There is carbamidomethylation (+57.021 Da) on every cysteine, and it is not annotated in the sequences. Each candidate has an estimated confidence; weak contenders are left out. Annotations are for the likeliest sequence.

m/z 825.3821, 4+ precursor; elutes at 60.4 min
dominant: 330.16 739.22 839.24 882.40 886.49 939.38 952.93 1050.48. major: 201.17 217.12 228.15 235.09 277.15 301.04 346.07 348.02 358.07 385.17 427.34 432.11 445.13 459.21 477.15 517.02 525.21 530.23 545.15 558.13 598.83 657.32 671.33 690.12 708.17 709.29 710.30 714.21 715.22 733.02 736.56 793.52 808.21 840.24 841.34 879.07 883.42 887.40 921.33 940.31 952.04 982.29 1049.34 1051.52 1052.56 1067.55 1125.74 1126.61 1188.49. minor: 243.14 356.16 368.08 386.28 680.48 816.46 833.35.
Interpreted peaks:
385.17	y3 +HTK
657.32	y6 +SGQ
714.21	y7 +G
882.40	y9 +PA
939.38	y10 +G
1067.55	y11 +Q
736.56	y14^2 +IQY
793.52	y15^2 +N
886.49	y17^2 +GE
952.04	y18^2 +M
1125.74	y21^2 +FSL
348.02	b3 +EAF
477.15	b4 +E
708.17	b6 +AC
839.24	b7 +M
1049.34	b9 +PI
368.08	y3-17
921.33	y10-18
530.23	b5-18
690.12	b6-18
840.24	b7 isotope
883.42	y9 isotope
940.31	y10 isotope
Top hit: EAFEACMPIFSLMGENIQYQGPAGSGQHTK
Probability correct: 99%
Formula: C143H216N38O46S3
Monoisotopic mass: 3297.4893 Da
Error: +3.0 ppm
Matched intensity: 39%
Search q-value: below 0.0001
Protein match: Uncharacterized oxidoreductase YkwC (ykwC, O34948)
Location: 143-172
Species: Bacillus subtilis

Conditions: Organism(s): Bacillus subtilis subsp. subtilis NCIB 3610 = ATCC 6051 = DSM 10. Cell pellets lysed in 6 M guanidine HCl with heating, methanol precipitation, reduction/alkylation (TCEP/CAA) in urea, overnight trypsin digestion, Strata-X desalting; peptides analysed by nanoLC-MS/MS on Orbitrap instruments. Sample details: strain: NCIB 3610; material: pellicle biofilm cells; time: 28 h. Digestion protease: trypsin. Ions fragmented via HCD. Expect fragment mass errors of up to 0.5 m/z.